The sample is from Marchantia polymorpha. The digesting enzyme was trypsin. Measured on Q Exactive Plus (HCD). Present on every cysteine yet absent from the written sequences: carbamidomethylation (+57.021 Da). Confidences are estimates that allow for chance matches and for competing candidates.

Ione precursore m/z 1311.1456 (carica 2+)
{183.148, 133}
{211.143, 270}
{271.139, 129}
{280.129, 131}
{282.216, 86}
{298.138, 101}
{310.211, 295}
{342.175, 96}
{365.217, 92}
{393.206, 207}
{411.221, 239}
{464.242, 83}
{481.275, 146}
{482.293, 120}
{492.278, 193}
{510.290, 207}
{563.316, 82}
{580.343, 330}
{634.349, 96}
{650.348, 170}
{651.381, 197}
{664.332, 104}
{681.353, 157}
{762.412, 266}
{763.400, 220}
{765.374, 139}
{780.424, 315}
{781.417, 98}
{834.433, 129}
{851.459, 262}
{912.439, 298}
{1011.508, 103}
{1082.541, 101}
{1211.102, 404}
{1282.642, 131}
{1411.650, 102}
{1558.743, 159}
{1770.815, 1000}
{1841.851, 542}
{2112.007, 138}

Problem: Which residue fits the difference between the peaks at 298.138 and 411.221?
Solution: A residue mass of 113.084, that of leucine or isoleucine (L/I), matches the observed gap of 113.083.

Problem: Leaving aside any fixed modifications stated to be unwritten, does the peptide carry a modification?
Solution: No.

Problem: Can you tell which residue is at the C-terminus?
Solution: Residue: lysine (K).

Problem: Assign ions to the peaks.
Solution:
| m/z | ion |
|---|---|
| 183.15 | internal PL-CO |
| 211.14 | internal PL |
| 271.14 | internal VGN |
| 280.13 | b3-H2O |
| 298.14 | b3 |
| 310.21 | internal PLV |
| 342.18 | internal GNVA |
| 393.21 | b4-H2O |
| 411.22 | b4 |
| 481.28 | internal PLVGN |
| 482.29 | a5 |
| 492.28 | b5-H2O |
| 510.29 | b5 |
| 580.34 | internal PLVGNV |
| 650.35 | y5 |
| 664.33 | b7-NH3 |
| 681.35 | b7 |
| 762.41 | b8-H2O |
| 763.40 | b8-NH3 |
| 765.37 | y6 |
| 780.42 | b8 |
| 834.43 | b9-NH3 |
| 851.46 | b9 |
| 912.44 | y7 |
| 1011.51 | y8 |
| 1082.54 | y9 |
| 1211.10 | y22(2+) |
| 1282.64 | y11 |
| 1411.65 | y12 |
| 1558.74 | y13 |
| 1770.82 | y15 |
| 1841.85 | y16 |
| 2112.01 | y19 |

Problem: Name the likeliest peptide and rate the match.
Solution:
* EAPLVGNVAPDFEAEAVFDQEFVK	99%

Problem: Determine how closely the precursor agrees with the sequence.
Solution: m/z calculated: 1311.1421. Resulting error: +2.6 ppm.

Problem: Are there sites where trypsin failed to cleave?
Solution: The peptide contains none.